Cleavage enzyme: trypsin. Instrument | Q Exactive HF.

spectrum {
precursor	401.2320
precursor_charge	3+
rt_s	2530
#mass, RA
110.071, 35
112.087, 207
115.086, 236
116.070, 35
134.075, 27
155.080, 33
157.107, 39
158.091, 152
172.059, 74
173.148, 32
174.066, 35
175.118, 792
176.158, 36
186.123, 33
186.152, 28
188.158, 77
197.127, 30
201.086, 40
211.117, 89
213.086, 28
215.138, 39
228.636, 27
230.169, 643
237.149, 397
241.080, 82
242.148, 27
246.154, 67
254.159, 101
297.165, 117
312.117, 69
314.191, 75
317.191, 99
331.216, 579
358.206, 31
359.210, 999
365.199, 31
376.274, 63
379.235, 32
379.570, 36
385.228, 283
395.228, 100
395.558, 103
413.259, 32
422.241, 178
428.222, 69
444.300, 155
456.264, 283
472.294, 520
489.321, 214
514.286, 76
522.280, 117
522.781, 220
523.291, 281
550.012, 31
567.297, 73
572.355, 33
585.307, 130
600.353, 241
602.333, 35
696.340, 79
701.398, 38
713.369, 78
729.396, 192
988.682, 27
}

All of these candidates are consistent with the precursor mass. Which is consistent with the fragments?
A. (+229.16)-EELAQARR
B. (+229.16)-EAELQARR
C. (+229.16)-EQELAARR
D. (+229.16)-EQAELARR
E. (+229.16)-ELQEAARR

Final answer: E, (+229.16)-ELQEAARR. The b and y ion matches total 5 for A, 5 for B, 7 for C, 5 for D and 10 for E.

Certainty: very strong, 99%
Peak labels: 112.09 is immonium R-NH3, 157.11 is y1-H2O, 158.09 is y1-NH3, 175.12 is y1, 201.09 is int EA, 228.64 is y4-NH3(2+), 230.17 is intact tag, 237.15 is y4(2+), 242.15 is int LQ, 314.19 is y2-NH3, 331.22 is y2, 359.21 is b1, 385.23 is y3-NH3, 395.23 is prec-H2O(3+), 395.56 is prec-NH3(3+), 422.24 is y7(2+), 428.22 is int EAAR, 444.30 is a2, 456.26 is y4-NH3, 472.29 is b2, 514.29 is b7(2+), 572.36 is a3, 585.31 is y5-NH3, 600.35 is b3, 602.33 is y5, 701.40 is a4, 713.37 is y6-NH3, 729.40 is b4